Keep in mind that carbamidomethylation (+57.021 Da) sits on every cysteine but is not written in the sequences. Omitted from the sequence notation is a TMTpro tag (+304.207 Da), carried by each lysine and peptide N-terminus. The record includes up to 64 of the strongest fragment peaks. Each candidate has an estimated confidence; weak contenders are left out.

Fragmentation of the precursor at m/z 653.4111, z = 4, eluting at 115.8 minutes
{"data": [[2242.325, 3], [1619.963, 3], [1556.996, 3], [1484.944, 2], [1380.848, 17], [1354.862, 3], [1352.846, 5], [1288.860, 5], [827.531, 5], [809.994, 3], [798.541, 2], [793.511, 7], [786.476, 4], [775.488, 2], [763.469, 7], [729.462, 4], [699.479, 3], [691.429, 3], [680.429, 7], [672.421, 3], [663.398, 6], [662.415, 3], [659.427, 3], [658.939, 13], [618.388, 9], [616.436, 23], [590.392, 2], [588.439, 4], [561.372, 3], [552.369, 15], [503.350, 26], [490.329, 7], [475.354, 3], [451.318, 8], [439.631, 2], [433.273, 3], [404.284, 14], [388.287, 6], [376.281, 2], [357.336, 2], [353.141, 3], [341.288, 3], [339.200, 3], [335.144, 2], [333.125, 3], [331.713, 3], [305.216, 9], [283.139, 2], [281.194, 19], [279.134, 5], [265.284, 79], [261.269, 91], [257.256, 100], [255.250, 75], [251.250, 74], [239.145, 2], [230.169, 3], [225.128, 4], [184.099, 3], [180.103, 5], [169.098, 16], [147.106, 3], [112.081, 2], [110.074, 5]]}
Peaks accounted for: y1 = 451.32; y2 = 552.37; y3 = 680.43; y4 = 793.51; b1 = 404.28; b2 = 503.35; b3 = 616.44; b4 = 763.47; b8 = 1380.85; b11 = 1619.96; y3-H2O = 662.42; y3-NH3 = 663.40; y3-H2O^2 = 331.71; y4-H2O = 775.49; b6-CH4SO = 827.53; b10-CH4SO = 1484.94; a1 = 376.28; a2 = 475.35; a3 = 588.44; int(M(+15.99)GAG) = 333.13; int(PAAV) = 339.20; int(GAGK) = 618.39; intact tag = 305.22
Shortlist:
- VVIM(+15.99)GAGKPAAVVLQTK [99%]
Formula: C100[13C]21H211N23[15N]6O30S
Share of listed intensity explained: 24%
Bonds covered: 10 of 16
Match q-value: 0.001
Observed mass: 2609.615 Da
Order not shown by the fragments: G5-K8, P9-A11

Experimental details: Sample organism: Cricetulus griseus. Conditions of this sample: run type: fraction series; strain: CHO-K1 GS; material: cells; extract: tryptic peptides, high pH reversed-phase fraction; fraction: fraction 4. Proteolysis was carried out with trypsin. Spectra from timsTOF Pro.